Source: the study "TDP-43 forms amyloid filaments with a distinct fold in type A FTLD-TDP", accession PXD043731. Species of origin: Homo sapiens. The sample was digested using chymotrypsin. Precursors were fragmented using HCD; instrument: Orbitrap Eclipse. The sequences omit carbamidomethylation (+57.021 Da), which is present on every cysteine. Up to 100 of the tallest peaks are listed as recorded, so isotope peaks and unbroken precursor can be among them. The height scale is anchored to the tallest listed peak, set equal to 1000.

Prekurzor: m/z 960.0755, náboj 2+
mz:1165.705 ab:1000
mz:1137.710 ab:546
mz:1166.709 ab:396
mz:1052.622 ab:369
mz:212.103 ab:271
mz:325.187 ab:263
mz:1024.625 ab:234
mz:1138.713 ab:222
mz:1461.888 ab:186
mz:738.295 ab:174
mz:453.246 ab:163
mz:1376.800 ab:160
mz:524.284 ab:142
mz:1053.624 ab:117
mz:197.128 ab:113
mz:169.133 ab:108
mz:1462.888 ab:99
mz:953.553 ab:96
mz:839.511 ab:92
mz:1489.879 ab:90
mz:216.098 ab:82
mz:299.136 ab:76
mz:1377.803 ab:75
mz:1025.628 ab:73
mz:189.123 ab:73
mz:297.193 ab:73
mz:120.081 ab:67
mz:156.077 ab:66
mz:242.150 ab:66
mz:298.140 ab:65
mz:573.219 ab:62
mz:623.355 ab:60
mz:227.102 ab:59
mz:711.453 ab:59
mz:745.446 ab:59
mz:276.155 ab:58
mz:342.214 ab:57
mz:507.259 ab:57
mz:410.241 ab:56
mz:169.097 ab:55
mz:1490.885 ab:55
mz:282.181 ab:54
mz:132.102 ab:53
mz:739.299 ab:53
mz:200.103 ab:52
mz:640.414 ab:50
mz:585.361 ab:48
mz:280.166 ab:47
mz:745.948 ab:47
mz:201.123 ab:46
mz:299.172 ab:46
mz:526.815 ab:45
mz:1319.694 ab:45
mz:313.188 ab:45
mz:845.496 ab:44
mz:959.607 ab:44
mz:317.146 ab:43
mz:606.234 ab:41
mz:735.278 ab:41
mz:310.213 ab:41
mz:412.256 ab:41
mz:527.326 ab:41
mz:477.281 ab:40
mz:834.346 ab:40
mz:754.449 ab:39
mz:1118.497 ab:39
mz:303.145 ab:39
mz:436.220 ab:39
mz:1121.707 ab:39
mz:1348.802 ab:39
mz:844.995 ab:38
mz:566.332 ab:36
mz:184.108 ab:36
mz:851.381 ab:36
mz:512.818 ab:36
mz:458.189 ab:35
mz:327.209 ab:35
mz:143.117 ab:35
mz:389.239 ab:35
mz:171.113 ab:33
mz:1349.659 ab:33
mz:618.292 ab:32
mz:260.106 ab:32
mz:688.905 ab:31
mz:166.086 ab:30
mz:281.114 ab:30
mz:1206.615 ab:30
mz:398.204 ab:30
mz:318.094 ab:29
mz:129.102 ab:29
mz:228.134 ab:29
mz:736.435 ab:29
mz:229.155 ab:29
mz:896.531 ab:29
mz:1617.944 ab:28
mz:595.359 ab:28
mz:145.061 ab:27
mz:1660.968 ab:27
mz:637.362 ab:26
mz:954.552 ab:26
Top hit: LGRVTIAQGGVLPNIQAVL
Match probability: 0.99
Mods: none | Theoretical neutral mass: 1918.1364 Da | Precursor mass error: +0.0 ppm | Bonds covered: 14 of 18 | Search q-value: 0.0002 | Order not shown by the fragments: L1-G2, R3-T5, P13-N14
Peak annotations:
132.102	y1
754.449	y7
171.113	b2
527.326	b5
640.414	b6
711.453	b7
839.511	b8
896.531	b9
953.553	b10
477.281	b10++
1052.622	b11
526.815	b11++
1165.705	b12
1376.800	b14
688.905	b14++
1489.879	b15
745.446	b15++
1617.944	b16
844.995	b17++
412.256	y4-H2O
736.435	b15-H2O++
143.117	a2
1024.625	a11
1137.710	a12
1348.802	a14
1461.888	a15
299.172	int QAV
310.213	int VLP
313.188	int IAQ
325.187	int LPN
453.246	int PNIQ
524.284	int PNIQA
623.355	int PNIQAV
745.948	b15++ isotope
845.496	b17++ isotope
954.552	b10 isotope
1025.628	a11 isotope
1053.624	b11 isotope
1138.713	a12 isotope
1166.709	b12 isotope
1377.803	b14 isotope
1462.888	a15 isotope
1490.885	b15 isotope